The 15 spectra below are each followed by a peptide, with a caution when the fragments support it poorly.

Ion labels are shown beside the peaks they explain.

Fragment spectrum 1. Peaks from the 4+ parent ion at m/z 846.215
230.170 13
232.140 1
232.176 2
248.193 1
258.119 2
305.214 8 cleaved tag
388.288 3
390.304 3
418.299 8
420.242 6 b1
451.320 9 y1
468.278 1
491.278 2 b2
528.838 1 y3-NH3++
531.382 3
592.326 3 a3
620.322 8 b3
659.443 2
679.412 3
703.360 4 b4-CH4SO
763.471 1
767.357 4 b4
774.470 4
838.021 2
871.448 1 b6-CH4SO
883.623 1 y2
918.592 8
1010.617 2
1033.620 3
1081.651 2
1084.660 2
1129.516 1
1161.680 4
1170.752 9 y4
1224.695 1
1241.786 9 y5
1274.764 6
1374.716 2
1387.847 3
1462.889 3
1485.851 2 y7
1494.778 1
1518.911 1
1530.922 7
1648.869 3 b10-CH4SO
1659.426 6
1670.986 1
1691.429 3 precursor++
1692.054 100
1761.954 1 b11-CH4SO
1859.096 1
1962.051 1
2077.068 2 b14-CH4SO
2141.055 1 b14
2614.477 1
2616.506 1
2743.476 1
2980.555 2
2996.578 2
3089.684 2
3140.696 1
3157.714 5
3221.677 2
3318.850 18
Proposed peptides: {"(tmtpro)-DAEM(ox)PATEK(tmtpro)DLAEDAPW(kyn)K(tmtpro)K(tmtpro)": 0.85}
Modified residues: a TMTpro tag on the N-terminus, oxidation on M4, a TMTpro tag on K9, oxidation to kynurenine on W17, a TMTpro tag on K18 and a TMTpro tag on K19 | Observed mass: 3380.831 Da

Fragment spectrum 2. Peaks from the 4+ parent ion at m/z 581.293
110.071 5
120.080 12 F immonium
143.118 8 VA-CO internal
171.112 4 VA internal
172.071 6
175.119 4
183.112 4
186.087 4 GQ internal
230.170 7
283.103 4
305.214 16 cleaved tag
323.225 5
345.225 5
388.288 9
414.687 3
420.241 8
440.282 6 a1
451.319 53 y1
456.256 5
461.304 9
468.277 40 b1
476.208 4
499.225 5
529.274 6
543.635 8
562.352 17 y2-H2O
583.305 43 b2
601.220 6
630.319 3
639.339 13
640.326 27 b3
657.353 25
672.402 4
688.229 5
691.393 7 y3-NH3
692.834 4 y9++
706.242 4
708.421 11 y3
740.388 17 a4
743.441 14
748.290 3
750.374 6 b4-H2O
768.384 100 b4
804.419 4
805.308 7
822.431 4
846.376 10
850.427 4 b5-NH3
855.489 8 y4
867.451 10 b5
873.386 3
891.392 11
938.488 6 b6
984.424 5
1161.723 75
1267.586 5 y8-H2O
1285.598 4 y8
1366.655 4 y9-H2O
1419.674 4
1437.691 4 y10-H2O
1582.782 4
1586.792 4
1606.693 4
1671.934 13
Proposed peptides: {"(tmtpro)-YDGQVAVFGSDFQEK(tmtpro), carrying an aluminium ion in place of three protons (+23.958 Da) at an undetermined site": 0.90}
Observed mass: 2321.143 Da

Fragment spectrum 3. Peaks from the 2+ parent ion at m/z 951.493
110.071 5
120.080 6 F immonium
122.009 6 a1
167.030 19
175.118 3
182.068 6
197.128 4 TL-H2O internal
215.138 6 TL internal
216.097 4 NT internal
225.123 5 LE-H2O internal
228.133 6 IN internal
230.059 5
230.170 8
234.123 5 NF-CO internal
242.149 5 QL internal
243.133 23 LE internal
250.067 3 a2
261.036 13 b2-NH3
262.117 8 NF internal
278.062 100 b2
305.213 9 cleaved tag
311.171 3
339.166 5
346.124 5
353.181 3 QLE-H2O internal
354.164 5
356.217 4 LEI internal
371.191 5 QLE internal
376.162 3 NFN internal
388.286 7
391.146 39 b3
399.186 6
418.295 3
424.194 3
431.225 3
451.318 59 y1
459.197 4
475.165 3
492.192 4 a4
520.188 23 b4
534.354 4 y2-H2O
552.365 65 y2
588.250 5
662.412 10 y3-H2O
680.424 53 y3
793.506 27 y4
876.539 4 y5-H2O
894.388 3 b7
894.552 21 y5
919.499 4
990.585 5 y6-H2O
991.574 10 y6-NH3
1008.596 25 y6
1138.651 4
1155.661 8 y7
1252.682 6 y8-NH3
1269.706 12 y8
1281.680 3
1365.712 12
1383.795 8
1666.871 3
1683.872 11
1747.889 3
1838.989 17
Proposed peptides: {"C[+45.9877]QLEINFNTLQTK[+304.2071]": 0.90}
Observed mass: 1900.971 Da

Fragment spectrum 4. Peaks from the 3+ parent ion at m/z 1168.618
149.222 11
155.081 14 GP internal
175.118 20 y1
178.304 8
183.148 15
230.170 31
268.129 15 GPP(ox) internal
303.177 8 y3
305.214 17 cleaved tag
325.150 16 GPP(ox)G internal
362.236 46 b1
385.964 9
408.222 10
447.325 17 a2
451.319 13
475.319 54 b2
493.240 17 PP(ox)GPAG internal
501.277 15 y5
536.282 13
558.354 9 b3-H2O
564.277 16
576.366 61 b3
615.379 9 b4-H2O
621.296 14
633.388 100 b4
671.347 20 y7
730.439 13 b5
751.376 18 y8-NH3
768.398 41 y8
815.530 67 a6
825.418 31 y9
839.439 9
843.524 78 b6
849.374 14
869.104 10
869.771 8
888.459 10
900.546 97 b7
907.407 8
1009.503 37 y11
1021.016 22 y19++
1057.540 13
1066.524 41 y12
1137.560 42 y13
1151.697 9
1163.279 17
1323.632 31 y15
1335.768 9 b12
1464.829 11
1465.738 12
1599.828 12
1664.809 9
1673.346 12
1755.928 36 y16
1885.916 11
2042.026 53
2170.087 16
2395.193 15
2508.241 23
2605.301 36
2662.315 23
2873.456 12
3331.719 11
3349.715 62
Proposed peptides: {"(tmtpro)-GLTGPIGPP(ox)GPAGAP(ox)GDK(tmtpro)GEAGPSGPP(ox)GPTGAR": 0.65}
Observed mass: 3502.832 Da

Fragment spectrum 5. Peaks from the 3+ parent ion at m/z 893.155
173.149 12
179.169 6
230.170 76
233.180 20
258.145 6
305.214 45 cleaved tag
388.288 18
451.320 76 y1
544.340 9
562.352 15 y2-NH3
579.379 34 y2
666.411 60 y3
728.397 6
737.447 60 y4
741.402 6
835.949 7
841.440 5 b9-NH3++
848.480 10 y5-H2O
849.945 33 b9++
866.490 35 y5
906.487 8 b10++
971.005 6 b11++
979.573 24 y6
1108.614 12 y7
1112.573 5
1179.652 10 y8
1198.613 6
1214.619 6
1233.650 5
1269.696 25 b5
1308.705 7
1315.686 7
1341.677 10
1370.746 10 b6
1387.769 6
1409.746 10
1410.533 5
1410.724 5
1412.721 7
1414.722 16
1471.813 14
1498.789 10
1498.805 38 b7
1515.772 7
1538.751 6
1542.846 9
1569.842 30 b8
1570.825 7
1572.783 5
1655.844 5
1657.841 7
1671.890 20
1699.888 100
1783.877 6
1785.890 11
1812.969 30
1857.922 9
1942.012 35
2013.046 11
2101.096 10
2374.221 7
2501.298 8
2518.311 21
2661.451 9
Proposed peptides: {"(tmtpro)-Q(-nh3)K(tmtpro)YEETQAELEASQK(tmtpro)": 0.45, "(tmtpro)-QK(tmtpro)YEETQ(-nh3)AELEASQK(tmtpro)": 0.25}
Observed mass: 2676.443 Da

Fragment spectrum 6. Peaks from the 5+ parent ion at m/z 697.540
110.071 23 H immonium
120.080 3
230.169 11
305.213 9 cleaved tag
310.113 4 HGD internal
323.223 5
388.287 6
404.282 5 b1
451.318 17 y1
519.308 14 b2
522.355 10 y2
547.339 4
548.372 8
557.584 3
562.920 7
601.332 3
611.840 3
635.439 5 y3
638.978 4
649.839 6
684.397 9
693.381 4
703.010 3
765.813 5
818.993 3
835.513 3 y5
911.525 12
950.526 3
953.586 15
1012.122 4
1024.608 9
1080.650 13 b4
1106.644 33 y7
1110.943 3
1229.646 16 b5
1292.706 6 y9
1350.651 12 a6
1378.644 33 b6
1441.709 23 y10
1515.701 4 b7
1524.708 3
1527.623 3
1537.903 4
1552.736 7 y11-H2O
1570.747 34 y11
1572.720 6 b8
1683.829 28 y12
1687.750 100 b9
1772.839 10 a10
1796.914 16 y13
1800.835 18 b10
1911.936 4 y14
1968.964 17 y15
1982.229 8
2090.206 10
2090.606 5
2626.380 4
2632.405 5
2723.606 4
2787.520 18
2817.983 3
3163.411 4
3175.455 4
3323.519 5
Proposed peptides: {"[+304.2071]-VN[+0.9840]K[+304.2071]EC[+45.9877]C[+45.9877]HGDLLEC[+45.9877]ADDRAELAK[+304.2071]": 0.90}
Observed mass: 3482.664 Da

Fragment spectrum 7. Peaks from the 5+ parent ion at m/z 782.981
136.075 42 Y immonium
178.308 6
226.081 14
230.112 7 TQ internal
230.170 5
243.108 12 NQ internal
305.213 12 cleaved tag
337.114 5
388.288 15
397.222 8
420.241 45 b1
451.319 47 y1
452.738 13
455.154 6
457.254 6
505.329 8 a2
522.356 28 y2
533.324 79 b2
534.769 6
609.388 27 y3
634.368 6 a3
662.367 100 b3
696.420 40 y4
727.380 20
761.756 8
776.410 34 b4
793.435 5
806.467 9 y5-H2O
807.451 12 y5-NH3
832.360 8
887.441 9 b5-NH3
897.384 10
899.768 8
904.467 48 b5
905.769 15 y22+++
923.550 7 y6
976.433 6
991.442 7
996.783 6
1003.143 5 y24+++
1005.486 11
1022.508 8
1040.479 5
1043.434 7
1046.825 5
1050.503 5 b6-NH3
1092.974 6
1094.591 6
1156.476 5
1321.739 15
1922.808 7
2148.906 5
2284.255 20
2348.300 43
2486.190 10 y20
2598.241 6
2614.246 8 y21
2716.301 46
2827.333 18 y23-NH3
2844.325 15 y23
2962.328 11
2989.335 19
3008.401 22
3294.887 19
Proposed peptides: {"(tmtpro)-DIENQYETQITQIEHEVSSSGQEVQSSAK(tmtpro) with a calcium ion in place of two protons (+37.947 Da); the site is not settled": 0.90}
Observed mass: 3909.869 Da

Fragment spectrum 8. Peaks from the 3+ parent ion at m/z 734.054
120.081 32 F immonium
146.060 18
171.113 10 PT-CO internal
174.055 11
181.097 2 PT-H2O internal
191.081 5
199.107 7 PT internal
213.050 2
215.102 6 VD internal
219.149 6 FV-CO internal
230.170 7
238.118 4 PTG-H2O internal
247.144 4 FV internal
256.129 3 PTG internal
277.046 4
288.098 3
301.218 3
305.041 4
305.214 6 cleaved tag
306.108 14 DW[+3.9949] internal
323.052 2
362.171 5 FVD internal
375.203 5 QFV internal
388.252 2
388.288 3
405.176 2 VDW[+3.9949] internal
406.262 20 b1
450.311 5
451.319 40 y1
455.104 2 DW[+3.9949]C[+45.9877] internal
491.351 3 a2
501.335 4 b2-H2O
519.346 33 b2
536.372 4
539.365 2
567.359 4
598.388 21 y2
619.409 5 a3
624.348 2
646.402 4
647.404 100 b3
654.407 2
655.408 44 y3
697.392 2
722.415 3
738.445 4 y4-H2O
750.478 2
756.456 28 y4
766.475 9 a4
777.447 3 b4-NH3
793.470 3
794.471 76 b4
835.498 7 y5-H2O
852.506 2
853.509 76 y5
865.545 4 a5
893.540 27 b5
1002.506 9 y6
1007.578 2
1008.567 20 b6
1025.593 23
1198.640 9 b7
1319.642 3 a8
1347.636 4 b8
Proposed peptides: {"[+304.2071]-TIQFVDW[+3.9949]C[+45.9877]PTGFK[+304.2071]": 0.40}
Observed mass: 2199.140 Da

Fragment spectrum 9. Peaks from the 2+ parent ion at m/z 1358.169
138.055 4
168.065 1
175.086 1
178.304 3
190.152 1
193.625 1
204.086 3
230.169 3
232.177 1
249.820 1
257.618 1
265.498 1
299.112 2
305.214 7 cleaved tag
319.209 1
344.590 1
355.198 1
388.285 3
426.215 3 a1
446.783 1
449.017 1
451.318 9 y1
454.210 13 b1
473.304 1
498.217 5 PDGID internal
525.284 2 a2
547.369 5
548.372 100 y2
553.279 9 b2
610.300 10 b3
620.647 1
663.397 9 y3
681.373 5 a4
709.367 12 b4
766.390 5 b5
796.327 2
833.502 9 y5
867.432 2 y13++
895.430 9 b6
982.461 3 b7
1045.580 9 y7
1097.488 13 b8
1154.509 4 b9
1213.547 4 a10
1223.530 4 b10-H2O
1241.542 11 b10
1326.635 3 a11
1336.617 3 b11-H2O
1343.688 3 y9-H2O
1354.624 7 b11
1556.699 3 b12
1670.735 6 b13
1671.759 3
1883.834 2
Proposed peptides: {"[+304.2071]-C[+45.9877]VGVGESDGSIW[+15.9949]NPDGIDPK[+304.2071]": 0.40}
Observed mass: 2714.323 Da

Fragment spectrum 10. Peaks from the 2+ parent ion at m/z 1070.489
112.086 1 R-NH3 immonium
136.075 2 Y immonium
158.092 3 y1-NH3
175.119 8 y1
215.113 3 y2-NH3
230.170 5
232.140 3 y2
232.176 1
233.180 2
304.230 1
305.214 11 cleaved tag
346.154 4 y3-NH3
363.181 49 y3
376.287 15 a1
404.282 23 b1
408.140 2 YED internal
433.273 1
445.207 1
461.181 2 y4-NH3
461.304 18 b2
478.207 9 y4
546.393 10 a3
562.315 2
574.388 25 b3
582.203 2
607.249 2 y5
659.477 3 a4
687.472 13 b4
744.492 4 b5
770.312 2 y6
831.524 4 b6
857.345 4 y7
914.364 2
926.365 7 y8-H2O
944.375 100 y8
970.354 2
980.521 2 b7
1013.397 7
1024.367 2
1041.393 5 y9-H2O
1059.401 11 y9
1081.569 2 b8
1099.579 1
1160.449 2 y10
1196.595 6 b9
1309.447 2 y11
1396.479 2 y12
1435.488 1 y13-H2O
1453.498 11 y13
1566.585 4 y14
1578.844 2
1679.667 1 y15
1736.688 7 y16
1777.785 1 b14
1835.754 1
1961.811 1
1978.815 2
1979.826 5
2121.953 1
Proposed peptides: {"[+304.2071]-VGLIGSC[+45.9877]TN[+0.9840]SSYEDMGR": 0.90}
Observed mass: 2138.963 Da

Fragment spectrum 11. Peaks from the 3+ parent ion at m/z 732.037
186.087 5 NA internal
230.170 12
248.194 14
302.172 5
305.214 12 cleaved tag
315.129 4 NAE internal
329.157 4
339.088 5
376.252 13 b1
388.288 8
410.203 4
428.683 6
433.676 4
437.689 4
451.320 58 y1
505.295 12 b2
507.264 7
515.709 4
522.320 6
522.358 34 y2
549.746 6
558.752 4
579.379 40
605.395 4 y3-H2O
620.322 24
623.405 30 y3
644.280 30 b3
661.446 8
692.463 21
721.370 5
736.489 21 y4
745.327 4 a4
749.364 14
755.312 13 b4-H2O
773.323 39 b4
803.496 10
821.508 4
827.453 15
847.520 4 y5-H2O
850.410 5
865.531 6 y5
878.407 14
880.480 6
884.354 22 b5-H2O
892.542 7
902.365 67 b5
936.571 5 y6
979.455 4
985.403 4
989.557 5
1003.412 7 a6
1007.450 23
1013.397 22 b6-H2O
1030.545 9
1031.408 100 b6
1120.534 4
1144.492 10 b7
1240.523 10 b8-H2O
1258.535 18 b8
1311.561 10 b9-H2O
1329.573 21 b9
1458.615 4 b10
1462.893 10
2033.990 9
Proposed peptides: {"(tmtpro)-AEDEEEINAELTAK(tmtpro) with an aluminium ion in place of three protons (+23.958 Da); the site is not settled": 0.90}
Observed mass: 2193.089 Da

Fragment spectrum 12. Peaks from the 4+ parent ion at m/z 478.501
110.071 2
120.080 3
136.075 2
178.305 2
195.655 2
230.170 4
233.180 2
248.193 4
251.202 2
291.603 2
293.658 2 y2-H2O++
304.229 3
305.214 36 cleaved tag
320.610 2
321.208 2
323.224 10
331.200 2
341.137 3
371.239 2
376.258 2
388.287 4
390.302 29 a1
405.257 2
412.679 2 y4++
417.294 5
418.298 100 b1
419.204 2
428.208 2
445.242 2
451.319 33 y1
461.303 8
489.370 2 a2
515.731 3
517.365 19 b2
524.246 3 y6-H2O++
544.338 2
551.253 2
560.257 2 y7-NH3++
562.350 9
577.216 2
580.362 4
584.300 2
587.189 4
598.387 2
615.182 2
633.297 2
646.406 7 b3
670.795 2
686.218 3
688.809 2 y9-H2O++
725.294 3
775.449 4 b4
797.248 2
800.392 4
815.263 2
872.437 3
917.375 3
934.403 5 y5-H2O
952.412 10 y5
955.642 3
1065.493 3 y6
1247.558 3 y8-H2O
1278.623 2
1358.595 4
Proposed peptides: {"(tmtpro)-LVEEAIQC(mmts)AEK(tmtpro) with an aluminium ion in place of three protons (+23.958 Da); the site is not settled": 0.40}
Observed mass: 1909.975 Da

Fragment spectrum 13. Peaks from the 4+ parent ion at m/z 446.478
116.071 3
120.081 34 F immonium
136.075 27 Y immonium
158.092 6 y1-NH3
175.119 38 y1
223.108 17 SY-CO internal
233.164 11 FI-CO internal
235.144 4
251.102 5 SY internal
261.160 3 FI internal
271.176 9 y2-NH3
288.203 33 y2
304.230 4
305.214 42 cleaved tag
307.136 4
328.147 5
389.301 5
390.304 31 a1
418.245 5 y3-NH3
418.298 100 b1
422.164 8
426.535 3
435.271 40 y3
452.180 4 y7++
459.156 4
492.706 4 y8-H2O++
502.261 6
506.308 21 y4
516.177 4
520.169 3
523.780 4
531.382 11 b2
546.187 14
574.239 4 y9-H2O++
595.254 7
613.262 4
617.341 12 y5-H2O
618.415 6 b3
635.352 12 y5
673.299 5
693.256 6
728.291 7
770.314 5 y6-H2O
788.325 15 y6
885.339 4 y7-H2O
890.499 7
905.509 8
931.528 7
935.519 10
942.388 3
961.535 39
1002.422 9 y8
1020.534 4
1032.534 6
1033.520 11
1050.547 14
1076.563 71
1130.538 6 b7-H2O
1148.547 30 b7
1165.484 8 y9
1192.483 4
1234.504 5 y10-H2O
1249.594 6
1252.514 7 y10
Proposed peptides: {"(tmtpro)-LLSYVDDEAFIR plus a calcium ion in place of two protons (+37.947 Da), site not determined": 0.90}
Observed mass: 1781.883 Da

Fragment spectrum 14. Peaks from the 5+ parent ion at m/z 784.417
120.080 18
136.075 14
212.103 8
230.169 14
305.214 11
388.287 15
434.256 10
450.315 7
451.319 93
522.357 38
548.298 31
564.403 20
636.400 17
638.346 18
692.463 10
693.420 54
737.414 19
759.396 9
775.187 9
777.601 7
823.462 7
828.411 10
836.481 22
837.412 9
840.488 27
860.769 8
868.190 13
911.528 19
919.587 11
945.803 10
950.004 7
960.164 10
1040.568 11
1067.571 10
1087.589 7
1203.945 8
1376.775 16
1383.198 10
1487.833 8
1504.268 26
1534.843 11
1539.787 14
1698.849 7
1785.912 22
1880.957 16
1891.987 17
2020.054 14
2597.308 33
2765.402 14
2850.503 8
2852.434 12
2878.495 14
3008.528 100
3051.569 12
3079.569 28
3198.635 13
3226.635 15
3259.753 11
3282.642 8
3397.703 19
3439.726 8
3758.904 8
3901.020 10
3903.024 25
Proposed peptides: unassigned
Observed mass: 3917.049 Da

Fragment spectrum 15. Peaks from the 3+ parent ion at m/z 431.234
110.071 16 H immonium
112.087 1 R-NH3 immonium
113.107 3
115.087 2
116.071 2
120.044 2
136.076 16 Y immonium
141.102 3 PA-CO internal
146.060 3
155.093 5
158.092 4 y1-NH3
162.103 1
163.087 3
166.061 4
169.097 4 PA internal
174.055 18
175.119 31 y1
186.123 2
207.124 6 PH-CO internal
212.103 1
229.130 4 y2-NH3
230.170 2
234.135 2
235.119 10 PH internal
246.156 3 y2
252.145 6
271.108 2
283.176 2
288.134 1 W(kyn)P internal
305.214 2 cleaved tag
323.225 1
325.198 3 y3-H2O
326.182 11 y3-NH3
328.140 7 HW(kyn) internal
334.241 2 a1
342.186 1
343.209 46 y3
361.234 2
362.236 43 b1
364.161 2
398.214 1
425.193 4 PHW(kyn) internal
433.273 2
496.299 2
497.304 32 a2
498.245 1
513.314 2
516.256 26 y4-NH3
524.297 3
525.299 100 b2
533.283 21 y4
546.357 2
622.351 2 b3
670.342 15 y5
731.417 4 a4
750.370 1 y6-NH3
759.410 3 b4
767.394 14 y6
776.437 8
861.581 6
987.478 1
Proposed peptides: {"(tmtpro)-GYPHW(kyn)PAR": 0.90}
Modified residues: a TMTpro tag on the N-terminus and oxidation to kynurenine on W5 | Observed mass: 1290.680 Da

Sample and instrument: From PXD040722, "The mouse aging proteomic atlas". The sample was taken from Mus musculus. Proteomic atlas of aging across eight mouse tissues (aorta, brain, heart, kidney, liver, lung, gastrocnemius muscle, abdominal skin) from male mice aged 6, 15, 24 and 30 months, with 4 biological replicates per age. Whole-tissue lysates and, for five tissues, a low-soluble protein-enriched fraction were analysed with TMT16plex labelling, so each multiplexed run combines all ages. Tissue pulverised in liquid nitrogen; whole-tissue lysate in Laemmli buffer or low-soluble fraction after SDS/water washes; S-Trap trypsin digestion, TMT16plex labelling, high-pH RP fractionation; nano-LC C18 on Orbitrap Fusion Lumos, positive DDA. Digestion: trypsin. Instrument for these spectra: Orbitrap Fusion Lumos.